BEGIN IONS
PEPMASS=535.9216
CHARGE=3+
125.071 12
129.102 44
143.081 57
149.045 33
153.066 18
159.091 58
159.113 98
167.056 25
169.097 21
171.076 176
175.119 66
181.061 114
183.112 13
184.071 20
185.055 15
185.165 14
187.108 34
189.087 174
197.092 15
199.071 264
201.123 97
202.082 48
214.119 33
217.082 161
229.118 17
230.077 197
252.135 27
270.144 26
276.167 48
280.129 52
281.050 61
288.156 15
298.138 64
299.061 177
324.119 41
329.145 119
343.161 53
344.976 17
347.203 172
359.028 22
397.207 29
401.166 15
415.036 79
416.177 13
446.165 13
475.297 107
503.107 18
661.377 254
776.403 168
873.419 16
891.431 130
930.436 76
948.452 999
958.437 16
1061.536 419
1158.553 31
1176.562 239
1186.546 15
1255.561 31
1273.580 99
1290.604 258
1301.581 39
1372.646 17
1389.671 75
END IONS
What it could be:
#1 (ac)-SSVNDIGDDWKATR 0.85
Cleavages seen: 12 of 13; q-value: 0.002; Species: Gallus gallus; Measured neutral mass: 1604.743 Da; Order not fixed by the main ion series: S1-S2
Annotation:
175.119: y1
276.167: y2
347.203: y3
475.297: y4
661.377: y5
776.403: y6
891.431: y7
948.452: y8
1061.536: y9
1176.562: y10
1290.604: y11
1389.671: y12
217.082: b2
873.419: y7-H2O
930.436: y8-H2O
1158.553: y10-H2O
1273.580: y11-NH3
1372.646: y12-NH3
199.071: b2-H2O
298.138: b3-H2O
189.087: a2
288.156: a3
159.113: internal SV-CO
169.097: internal SV-H2O
187.108: internal SV
201.123: internal DI-CO
202.082: internal ND-CO
214.119: internal VN
229.118: internal DI
230.077: internal ND
329.145: internal VND
343.161: internal NDI
401.166: internal DIGD
416.177: internal SVND
159.091: W immonium

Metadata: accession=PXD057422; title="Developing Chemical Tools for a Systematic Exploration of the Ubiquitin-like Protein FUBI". Species sampled: Homo sapiens. Experimental condition: strain: HEK293T; material: cell lysate pulldown; extract: neutravidin affinity pulldown. Enzymatic digestion was performed using trypsin. Source instrument: Orbitrap Exploris 480. These are deconvoluted peaks, so an ion of higher charge, the precursor included, can appear at its 1+ m/z.